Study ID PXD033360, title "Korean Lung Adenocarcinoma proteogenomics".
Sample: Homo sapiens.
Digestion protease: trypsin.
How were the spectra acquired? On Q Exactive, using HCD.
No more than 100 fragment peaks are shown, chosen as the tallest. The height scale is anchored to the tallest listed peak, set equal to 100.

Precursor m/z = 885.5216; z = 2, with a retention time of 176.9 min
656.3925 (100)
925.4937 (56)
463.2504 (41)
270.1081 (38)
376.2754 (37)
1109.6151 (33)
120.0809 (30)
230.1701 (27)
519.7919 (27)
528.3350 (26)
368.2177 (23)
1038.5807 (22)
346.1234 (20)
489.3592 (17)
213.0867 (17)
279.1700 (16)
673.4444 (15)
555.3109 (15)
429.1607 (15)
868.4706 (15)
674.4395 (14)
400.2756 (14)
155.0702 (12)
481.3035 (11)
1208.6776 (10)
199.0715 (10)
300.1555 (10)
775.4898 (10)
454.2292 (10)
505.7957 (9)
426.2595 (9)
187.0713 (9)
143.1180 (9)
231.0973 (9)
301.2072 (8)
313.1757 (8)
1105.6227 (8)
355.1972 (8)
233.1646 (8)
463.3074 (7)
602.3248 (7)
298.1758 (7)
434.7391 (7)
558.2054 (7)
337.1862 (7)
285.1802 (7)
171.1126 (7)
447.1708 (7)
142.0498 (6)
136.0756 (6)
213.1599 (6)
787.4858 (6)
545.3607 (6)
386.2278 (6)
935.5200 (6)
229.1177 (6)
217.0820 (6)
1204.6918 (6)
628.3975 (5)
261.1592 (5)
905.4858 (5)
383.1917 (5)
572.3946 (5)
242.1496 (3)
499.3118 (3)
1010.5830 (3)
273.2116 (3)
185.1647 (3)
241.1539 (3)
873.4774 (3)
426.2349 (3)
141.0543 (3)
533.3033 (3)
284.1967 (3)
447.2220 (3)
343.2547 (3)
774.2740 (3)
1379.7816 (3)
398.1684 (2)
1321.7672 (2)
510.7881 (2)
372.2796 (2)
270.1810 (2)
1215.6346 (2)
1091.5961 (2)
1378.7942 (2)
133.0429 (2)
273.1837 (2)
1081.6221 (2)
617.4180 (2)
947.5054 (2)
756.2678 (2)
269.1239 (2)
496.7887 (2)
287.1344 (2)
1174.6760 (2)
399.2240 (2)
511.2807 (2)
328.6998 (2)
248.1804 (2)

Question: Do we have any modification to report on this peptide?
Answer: Yes, as follows: a TMT 6/10/11-plex tag on the N-terminus.

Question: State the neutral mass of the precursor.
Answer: With 1.00728 as the proton mass, (m/z − 1.00728) × 2 = 1769.029 Da.

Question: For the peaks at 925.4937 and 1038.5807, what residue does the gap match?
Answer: The observed gap, 113.0870, agrees with the residue mass of leucine or isoleucine (L/I), 113.0841.

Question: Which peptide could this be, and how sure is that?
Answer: [+229.1629]-AVQQPDGLAVLGIFL
Assignment confidence: 0.99
Alternative assignments: none

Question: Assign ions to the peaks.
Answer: 120.0809 = imm F | 230.1701 = intact tag | 242.1496 = internal-GLA | 261.1592 = y2-H2O | 270.1081 = internal-PDG | 270.1810 = internal-VLG | 273.2116 = a1 | 279.1700 = y2 | 284.1967 = internal-LAV | 301.2072 = b1 | 372.2796 = a2 | 383.1917 = internal-PDGL | 398.1684 = internal-QPDG | 400.2756 = b2 | 454.2292 = internal-PDGLA | 528.3350 = b3 | 628.3975 = a4 | 656.3925 = b4 | 868.4706 = b6 | 925.4937 = b7 | 1010.5830 = a8 | 1038.5807 = b8 | 1081.6221 = a9 | 1091.5961 = b9-H2O | 1109.6151 = b9 | 1208.6776 = b10 | 1321.7672 = b11 | 1378.7942 = b12